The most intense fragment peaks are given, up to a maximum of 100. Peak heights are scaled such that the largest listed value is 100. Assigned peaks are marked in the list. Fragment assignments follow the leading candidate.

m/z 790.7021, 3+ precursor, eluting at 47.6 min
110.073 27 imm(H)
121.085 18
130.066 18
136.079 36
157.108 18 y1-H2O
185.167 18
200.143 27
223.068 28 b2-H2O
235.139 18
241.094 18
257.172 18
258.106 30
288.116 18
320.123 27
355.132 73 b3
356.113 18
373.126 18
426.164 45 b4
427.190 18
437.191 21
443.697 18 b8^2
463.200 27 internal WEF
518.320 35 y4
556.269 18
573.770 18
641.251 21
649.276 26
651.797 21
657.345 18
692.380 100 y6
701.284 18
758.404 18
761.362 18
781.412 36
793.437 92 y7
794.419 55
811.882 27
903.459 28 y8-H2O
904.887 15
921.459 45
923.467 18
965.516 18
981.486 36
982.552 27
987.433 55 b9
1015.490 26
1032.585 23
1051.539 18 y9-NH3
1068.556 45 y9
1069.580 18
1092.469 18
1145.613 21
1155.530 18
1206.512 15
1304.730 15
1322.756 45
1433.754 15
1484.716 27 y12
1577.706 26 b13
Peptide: (pyro)-QENAVSHHTWEFQTSSPVFR
Confidence: fairly high
Runners-up: n/a
PTMs: cyclisation to pyroglutamate on the N-terminus
Molecular formula: C106H148N30O33
Mass error: +0.8 ppm
Intensity explained: 40%
Bonds covered: 8 of 19
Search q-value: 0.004
Source protein: Protein-glutamine gamma-glutamyltransferase 4 (TGM4, Q3I1X4)
Residues: 18-37
Organism: Pongo pygmaeus
Measured neutral mass: 2369.084 Da
Order taken from the database: Q1-N3, V5-H8, W10-E11, F12-Q13, P17-R20

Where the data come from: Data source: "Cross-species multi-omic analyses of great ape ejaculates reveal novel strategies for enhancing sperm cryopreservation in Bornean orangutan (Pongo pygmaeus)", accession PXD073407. Species in the dataset: Pan troglodytes and Pongo pygmaeus. Recorded for this sample: material: seminal plasma. Protein digestion was performed with trypsin. The instrument used was Orbitrap Fusion.